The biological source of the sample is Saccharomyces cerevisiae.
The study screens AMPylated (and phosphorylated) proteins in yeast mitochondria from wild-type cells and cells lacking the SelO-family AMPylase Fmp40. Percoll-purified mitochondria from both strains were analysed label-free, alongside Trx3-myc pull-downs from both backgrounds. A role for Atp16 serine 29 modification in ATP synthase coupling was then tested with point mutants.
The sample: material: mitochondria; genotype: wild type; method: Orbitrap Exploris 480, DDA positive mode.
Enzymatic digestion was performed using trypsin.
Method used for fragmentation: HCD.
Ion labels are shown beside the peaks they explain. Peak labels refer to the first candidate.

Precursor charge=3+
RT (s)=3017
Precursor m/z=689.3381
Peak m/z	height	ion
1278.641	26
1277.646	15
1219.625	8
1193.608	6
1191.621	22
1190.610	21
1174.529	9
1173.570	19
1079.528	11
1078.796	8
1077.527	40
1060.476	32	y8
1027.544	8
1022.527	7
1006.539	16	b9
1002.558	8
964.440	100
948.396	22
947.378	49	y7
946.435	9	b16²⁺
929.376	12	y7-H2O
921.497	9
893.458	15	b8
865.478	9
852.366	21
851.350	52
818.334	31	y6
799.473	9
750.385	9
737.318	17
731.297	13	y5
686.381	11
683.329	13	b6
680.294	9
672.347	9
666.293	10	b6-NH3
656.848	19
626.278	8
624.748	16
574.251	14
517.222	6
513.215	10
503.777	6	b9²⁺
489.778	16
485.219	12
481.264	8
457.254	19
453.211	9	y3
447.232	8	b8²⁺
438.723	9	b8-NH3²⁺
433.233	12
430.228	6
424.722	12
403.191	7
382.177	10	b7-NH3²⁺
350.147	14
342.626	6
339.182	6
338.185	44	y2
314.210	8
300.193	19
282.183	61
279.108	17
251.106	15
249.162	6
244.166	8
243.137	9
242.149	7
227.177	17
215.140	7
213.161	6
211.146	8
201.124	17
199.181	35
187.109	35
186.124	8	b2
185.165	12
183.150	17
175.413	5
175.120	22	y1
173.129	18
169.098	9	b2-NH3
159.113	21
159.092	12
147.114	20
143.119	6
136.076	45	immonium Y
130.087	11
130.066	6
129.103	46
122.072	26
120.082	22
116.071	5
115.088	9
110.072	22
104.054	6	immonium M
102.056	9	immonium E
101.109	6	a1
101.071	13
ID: KGTMKDPIIIESYDDYR and a sodium ion in place of a proton (+21.982 Da), position not fixed by the fragments
Confidence in the match: 90%
Source protein: Cytochrome c oxidase subunit 4, mitochondrial (COX4, P04037); Protein positions: 91-107; Species: Saccharomyces cerevisiae; Neutral mass: 2064.992 Da